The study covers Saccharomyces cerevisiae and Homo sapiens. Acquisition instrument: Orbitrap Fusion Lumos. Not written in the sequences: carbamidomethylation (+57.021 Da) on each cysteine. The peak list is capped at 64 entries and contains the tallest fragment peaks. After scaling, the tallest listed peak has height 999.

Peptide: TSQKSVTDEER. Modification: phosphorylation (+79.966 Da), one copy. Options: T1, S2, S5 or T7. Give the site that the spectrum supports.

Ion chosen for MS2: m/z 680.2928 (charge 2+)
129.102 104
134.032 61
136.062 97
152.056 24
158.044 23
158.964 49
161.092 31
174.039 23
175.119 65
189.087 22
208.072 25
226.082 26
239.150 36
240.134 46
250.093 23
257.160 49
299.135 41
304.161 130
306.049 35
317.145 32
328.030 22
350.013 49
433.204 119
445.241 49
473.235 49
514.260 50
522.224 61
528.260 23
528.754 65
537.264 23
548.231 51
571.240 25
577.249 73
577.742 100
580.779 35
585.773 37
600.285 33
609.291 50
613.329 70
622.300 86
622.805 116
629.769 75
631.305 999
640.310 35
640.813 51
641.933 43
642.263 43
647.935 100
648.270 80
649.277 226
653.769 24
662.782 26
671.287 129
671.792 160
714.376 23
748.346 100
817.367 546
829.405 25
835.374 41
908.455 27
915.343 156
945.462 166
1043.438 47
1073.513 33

Judged by y5 at 649.277 and y6 at 748.346, the fit is to S5 and not to T7. With the modification on S5 there is a fit to b4 at 445.241, y8(2+) at 522.224 and y7 at 915.343; with it on S2 there is not. Checked against y8(2+) at 522.224, y10(2+) at 629.769 and y7 at 915.343: S5 fits, no fit for T1. TSQKS[+79.9663]VTDEER, modified at S5.

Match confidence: secure
Peaks accounted for:
ion	m/z
parent-98(2+)	631.305
y7-98	817.367
y5	649.277
y8-98	945.462
parent-18(2+) M+1	671.792
y7	915.343
y2	304.161
parent-18(2+)	671.287
y3	433.204
y9-17(2+)	577.742
y6	748.346
y10(2+)	629.769
y9-18(2+)	577.249
b6-98	613.329
y1	175.119
y8(2+)	522.224
y4	548.231
b5-98	514.260
internal-QK	257.160
y8-98(2+)	473.235
b4	445.241
y8	1043.438
b3-18	299.135
y10-98(2+)	580.779
y9-98	1073.513
b3	317.145
a2	161.092
b8-98	829.405
y9-98(2+)	537.264
b7-98	714.376
b2	189.087